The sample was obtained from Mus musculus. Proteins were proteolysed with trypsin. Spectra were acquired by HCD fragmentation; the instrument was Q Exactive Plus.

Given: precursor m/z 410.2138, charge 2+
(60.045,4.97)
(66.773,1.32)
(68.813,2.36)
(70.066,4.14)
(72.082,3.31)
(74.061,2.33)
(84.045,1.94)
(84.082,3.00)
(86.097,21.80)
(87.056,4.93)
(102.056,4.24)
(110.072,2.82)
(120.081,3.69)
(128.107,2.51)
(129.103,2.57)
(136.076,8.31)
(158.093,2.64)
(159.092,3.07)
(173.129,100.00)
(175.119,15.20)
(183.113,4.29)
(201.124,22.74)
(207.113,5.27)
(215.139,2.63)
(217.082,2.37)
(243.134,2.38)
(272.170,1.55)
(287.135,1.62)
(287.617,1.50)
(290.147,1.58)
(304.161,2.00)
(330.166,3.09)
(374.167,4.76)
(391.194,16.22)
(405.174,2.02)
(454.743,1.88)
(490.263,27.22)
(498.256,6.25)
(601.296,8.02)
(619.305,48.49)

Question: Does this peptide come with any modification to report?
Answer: No, nothing to report.

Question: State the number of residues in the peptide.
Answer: Peptide length = 7 residues.

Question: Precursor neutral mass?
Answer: Result 818.413 Da; calc: (m/z − 1.00728) × 2.

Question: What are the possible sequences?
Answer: SLEVSER 99%

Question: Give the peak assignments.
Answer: 175.119: y1, 304.161: y2, 391.194: y3, 490.263: y4, 619.305: y5, 201.124: b2, 330.166: b3, 158.093: y1-NH3, 287.135: y2-NH3, 374.167: y3-NH3, 601.296: y5-H2O, 183.113: b2-H2O, 498.256: b5-H2O, 60.045: a1, 173.129: a2, 215.139: internal LE-CO, 217.082: internal SE, 243.134: internal LE, 72.082: imm. V, 84.045: imm. E-H2O, 86.097: imm. L/I, 102.056: imm. E

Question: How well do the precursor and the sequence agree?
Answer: Referenced to the computed m/z of 410.2140, the error is -0.4 ppm.

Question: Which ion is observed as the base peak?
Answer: The peak at m/z 173.129 is assigned to a2, which represents the first 2 residues (SL), charge 1+, minus CO.

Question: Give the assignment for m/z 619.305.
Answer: The identity of the m/z 619.305 peak is y5: the last 5 residues (EVSER), charge 1+.

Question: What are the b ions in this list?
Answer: b2 and b3.